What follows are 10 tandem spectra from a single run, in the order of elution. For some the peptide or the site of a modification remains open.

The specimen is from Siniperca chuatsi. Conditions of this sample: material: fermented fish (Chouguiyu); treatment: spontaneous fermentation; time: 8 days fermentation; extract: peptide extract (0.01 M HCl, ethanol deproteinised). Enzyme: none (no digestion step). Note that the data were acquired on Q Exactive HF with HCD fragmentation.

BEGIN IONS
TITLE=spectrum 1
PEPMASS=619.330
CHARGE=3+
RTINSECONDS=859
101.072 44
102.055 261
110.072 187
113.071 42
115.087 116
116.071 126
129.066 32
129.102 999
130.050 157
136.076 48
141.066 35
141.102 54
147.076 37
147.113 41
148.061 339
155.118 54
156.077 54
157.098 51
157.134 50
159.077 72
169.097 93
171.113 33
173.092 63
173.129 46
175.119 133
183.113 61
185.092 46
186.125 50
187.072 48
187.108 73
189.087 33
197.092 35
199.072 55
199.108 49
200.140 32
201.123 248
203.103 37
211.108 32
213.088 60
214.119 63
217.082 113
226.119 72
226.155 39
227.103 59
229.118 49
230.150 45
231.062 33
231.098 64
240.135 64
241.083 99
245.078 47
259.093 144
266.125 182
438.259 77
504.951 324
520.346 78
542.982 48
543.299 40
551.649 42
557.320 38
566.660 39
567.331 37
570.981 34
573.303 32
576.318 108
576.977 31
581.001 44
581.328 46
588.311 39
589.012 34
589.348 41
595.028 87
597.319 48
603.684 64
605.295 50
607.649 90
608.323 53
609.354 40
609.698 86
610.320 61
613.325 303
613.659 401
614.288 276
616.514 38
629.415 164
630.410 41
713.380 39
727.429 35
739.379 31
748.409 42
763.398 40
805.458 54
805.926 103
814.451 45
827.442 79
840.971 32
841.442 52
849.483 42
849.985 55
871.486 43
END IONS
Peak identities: -
Likeliest peptide: not identified

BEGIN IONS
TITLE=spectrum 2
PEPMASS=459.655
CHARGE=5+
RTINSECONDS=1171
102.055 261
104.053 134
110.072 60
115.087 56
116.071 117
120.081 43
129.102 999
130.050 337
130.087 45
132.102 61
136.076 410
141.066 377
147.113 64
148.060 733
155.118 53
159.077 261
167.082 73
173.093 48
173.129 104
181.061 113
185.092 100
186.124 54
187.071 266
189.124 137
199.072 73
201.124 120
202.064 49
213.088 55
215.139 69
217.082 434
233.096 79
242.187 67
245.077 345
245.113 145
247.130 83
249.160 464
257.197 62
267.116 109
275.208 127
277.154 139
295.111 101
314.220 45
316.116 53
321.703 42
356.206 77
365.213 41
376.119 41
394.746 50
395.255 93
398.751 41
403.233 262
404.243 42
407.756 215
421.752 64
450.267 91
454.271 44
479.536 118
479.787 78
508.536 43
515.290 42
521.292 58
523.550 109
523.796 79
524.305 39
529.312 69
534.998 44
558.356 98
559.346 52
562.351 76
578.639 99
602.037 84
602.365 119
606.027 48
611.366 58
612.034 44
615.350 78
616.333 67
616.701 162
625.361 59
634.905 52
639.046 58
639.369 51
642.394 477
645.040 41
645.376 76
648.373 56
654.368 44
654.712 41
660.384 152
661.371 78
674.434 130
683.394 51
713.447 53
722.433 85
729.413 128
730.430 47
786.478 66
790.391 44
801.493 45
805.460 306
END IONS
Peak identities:
- immonium E, 102.055
- immonium M, 104.053
- y1-H2O, 130.050
- immonium Y, 136.076
- y1, 148.060
- a2, 159.077
- b2, 187.071
- y2, 247.130
- int(KGK), 314.220
- b3, 316.116
- int(DEM), 376.119
- y10-NH3^2, 515.290
- y10^2, 523.796
- y16^3, 562.351
- b11-NH3^2, 616.333
- y17^3, 616.701
- y18^3, 660.384
- y14^2, 722.433
- y15^2, 786.478
- y8, 790.391
Likeliest peptide: ADEMYLKGKLVKKEGGKATVE [high]
Bonds covered: 10 of 20
Order taken from the database: A1-D2, G8-V11, E14-T19

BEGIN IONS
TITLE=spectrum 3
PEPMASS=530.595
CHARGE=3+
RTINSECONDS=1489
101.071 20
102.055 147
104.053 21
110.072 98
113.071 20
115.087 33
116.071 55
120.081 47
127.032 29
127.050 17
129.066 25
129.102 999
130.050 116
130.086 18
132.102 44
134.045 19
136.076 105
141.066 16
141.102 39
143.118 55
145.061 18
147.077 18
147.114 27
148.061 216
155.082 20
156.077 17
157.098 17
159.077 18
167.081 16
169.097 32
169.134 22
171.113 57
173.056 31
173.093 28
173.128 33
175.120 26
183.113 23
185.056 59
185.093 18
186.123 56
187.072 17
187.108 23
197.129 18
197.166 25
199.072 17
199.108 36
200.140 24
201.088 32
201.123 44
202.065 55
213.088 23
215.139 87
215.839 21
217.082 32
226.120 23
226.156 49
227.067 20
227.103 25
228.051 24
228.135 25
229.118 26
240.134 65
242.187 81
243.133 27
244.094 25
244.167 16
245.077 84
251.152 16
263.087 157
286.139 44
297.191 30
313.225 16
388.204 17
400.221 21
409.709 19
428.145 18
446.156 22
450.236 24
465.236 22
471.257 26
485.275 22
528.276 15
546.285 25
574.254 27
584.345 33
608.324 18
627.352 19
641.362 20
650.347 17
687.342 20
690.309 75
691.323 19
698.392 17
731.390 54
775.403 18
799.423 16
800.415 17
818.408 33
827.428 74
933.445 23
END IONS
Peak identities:
- immonium E, 102.055
- y1-H2O, 130.050
- y1, 148.061
- b2, 242.187
- y2-H2O, 245.077
- y2, 263.087
- b3, 313.225
- b5, 485.275
- y5-H2O, 528.276
- y5, 546.285
- b7, 687.342
- y7, 731.390
Likeliest peptide: LKAGDSDGDGKIGIDE [high]
Bonds covered: 8 of 15
Order taken from the database: L1-K2, G4-D5, S6-D7, G8-D9, G10-K11, I12-I14

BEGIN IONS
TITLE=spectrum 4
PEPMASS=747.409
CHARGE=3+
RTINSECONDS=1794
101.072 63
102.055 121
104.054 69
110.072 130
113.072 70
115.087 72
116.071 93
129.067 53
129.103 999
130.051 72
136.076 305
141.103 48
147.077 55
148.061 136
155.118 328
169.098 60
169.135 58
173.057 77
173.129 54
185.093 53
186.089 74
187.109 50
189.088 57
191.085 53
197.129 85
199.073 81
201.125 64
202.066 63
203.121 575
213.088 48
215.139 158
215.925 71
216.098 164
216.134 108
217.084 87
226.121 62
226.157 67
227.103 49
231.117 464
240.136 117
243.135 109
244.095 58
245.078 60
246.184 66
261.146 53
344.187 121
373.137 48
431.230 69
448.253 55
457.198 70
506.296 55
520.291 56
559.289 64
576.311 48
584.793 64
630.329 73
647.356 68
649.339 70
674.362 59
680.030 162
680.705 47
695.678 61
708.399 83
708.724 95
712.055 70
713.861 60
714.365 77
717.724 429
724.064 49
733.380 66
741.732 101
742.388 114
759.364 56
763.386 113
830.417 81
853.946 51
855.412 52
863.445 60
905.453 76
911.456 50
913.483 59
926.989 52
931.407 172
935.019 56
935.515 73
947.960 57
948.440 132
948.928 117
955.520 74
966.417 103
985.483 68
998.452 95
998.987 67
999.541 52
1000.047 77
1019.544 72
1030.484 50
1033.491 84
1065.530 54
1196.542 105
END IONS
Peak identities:
- immonium E, 102.055
- immonium H, 110.072
- a2, 215.139
- b2, 243.135
- a3, 344.187
- b8^2, 520.291
- b10^2, 649.339
- b11^2, 713.861
- b11^2 iso1, 714.365
- precursor-NH3^3, 741.732
- b12^2, 763.386
- b14-H2O^2, 853.946
- b15^2, 926.989
- y16^2, 935.019
- y16^2 iso1, 935.515
- y17^2, 999.541
- y17^2 iso1, 1000.047
- b17^2, 1019.544
Likeliest peptide: IEEFKRHVEEEVKAKNALA [fairly high]
Bonds covered: 8 of 18
Order taken from the database: I1-E2, F4-V8, K13-K15, N16-A17, L18-A19

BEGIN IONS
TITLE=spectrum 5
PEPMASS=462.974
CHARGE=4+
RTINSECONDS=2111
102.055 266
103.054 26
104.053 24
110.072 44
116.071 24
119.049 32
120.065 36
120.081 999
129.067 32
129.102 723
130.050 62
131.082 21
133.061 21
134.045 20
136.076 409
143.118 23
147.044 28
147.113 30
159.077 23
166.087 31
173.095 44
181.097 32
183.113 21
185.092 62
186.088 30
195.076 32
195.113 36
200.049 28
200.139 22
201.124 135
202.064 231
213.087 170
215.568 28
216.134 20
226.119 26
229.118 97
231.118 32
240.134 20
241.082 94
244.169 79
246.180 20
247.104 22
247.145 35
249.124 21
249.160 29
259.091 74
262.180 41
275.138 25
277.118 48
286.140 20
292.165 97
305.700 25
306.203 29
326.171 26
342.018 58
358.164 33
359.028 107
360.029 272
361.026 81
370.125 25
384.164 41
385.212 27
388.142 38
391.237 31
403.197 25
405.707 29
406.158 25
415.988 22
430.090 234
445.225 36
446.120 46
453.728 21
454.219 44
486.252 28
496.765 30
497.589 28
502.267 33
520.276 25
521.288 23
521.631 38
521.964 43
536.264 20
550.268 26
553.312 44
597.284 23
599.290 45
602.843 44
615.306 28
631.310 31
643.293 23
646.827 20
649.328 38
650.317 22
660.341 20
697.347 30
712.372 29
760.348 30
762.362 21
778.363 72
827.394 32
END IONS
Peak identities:
- immonium E, 102.055
- immonium H, 110.072
- immonium F, 120.081
- y1, 133.061
- immonium Y, 136.076
- y2, 247.104
- b2-NH3, 275.138
- b2, 292.165
- int(PDL), 326.171
- y3, 384.164
- b3, 391.237
- int(EEF), 406.158
- y8-H2O^2, 453.728
- b7-H2O^2, 454.219
- b4-H2O, 502.267
- b4, 520.276
- y9^2, 536.264
- y5, 599.290
- b5-H2O, 631.310
- y6, 712.372
- b6-H2O, 760.348
- b6, 778.363
- y7, 827.394
Likeliest peptide: YKVEEEFPDLSKHNN [high]
Bonds covered: 10 of 14
Order taken from the database: Y1-K2, F7-P8, S11-K12

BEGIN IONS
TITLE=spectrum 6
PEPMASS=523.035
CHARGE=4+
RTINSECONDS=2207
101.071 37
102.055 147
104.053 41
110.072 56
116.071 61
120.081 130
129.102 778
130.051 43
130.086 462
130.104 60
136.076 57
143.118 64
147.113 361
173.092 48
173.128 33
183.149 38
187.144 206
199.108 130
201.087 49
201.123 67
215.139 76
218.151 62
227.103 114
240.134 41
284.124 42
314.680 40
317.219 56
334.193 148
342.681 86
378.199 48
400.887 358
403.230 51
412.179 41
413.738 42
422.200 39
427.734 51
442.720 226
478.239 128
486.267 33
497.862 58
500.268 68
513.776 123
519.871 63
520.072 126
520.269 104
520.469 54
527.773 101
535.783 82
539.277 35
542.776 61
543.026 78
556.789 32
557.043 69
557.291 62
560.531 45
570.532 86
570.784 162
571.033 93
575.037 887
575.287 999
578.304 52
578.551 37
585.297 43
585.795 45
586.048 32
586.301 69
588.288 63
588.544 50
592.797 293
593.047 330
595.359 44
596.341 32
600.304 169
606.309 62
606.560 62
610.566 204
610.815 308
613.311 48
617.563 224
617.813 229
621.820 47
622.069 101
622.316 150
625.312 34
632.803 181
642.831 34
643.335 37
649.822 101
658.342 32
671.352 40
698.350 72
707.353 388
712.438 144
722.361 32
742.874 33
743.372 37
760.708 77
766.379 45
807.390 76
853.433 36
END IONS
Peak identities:
- immonium Q, 101.071
- immonium E, 102.055
- immonium M, 104.053
- immonium F, 120.081
- y2-NH3, 201.123
- y2, 218.151
- y11^3, 422.200
- b6-H2O, 595.359
- b6-NH3, 596.341
- y11^2, 632.803
- b7, 712.438
- y7, 853.433
Likeliest peptide: KVLNASVIPEGQFMDNKKA [low]

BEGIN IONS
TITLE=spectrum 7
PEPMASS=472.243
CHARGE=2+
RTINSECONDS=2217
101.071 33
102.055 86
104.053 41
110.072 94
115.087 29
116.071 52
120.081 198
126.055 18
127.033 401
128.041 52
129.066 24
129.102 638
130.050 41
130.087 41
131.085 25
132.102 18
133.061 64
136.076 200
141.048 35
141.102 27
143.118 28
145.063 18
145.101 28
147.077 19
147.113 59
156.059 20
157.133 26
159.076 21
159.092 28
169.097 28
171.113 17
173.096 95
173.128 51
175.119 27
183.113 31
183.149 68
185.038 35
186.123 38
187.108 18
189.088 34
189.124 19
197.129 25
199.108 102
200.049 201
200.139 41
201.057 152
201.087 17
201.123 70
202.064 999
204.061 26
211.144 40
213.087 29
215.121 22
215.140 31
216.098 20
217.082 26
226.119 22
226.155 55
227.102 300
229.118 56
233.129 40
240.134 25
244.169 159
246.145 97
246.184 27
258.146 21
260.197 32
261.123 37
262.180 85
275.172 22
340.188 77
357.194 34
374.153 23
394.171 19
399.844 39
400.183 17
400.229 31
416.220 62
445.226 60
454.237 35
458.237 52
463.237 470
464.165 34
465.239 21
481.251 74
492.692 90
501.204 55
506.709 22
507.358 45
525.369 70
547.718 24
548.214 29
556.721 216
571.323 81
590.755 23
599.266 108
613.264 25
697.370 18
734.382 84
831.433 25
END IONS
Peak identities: -
Likeliest peptide: none found

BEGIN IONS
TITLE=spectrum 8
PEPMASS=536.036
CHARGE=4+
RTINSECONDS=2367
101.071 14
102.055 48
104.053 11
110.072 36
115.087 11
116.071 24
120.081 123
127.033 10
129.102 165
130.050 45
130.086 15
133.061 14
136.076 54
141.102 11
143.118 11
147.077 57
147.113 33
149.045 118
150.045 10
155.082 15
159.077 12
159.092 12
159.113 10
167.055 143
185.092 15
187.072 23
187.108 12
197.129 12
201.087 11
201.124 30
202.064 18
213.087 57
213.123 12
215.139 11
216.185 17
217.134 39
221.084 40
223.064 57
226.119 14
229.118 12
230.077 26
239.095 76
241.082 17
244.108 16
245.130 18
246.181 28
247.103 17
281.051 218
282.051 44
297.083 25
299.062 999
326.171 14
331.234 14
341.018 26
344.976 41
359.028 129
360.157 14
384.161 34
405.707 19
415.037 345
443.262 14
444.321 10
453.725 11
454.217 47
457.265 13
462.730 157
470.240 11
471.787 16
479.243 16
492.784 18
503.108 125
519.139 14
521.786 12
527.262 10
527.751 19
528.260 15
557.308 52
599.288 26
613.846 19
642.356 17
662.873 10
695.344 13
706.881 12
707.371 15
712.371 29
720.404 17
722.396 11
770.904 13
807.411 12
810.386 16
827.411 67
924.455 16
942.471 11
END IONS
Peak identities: -
Likeliest peptide: no reliable match

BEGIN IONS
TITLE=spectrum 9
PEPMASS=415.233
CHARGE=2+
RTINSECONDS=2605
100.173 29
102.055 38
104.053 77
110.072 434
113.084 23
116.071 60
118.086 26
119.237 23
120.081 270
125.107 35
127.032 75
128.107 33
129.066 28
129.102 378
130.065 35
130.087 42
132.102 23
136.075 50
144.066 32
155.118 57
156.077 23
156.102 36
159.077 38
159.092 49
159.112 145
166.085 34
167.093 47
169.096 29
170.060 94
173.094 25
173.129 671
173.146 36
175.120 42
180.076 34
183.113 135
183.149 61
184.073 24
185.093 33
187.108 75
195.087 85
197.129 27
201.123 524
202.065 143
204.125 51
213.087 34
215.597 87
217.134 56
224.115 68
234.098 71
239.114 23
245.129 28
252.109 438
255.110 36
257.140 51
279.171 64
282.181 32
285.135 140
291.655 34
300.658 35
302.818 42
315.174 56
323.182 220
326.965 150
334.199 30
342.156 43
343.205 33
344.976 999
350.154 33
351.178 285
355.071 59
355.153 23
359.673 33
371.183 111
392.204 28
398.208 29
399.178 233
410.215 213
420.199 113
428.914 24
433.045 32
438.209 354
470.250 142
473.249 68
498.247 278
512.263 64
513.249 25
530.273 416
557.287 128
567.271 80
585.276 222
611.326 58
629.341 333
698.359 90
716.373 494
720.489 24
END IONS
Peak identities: -
Likeliest peptide: no peptide assigned

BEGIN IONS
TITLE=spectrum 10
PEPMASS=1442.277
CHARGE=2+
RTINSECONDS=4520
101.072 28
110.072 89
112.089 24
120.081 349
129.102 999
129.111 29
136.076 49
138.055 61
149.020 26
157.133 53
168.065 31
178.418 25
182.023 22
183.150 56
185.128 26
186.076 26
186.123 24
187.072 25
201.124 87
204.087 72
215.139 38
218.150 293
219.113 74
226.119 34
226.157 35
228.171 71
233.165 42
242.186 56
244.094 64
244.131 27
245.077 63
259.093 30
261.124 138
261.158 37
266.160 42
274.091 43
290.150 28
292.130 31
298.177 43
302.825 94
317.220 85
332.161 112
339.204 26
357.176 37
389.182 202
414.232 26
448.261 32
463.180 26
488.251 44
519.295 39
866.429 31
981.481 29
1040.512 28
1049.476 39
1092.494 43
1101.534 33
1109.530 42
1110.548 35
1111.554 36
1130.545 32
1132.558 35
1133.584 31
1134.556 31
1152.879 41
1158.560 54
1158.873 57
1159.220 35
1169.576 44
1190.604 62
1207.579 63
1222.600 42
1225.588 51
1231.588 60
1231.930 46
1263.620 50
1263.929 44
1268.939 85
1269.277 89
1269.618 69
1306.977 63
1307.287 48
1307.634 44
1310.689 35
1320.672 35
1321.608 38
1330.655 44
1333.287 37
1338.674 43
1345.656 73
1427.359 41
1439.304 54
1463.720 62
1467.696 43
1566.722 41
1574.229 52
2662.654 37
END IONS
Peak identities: -
Likeliest peptide: unknown